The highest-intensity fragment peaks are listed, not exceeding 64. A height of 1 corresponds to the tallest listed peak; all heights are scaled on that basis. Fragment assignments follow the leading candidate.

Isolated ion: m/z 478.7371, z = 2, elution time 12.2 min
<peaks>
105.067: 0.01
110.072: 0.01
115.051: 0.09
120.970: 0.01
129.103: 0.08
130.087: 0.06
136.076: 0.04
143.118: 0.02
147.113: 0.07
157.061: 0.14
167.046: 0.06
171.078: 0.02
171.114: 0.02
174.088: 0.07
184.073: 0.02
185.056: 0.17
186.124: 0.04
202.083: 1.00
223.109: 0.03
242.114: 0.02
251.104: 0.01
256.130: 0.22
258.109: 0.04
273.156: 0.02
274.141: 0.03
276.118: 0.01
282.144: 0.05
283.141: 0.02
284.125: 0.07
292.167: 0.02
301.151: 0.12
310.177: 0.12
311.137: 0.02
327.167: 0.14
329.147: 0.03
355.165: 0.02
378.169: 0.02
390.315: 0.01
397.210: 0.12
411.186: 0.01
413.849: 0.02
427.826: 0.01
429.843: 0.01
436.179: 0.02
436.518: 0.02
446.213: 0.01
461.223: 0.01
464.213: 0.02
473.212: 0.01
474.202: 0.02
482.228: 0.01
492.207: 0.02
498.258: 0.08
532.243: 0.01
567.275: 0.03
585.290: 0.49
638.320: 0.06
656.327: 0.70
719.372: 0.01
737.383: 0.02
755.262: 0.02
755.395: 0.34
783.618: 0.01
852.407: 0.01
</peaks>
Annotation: 202.083: b2 | 656.327: y6 | 585.290: y5 | 755.395: y7 | 185.056: b2-NH3 | 397.210: y3 | 301.151: b3 | 310.177: y2 | 498.258: y4 | 129.103: y1-H2O | 147.113: y1 | 284.125: b3-NH3 | 174.088: a2 | 130.087: y1-NH3 | 638.320: y6-H2O | 136.076: Y immonium | 258.109: internal-STS-H2O | 223.109: internal-SY-CO | 567.275: y5-H2O | 184.073: b2-H2O | 273.156: a3 | 143.118: internal-VA-CO | 355.165: b4-NH3 | 292.167: y2-H2O | 283.141: b3-H2O | 737.383: y7-H2O | 171.114: internal-VA | 276.118: internal-STS | 852.407: y8-NH3 | 251.104: internal-SY
Putative IDs:
#1 SNVASTSYK (99%)
Theoretical neutral mass: 955.4611 Da | Precursor mass error: -1.5 ppm | Bonds covered: 7 of 8 | Measured neutral mass: 955.460 Da

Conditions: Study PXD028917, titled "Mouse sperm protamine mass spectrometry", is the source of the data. Source species: Mus musculus. Sample details: material: sperm; extract: acid-extracted protein, gel band of protamine 1 and 2. Protease: trypsin. MS instrument: Q Exactive.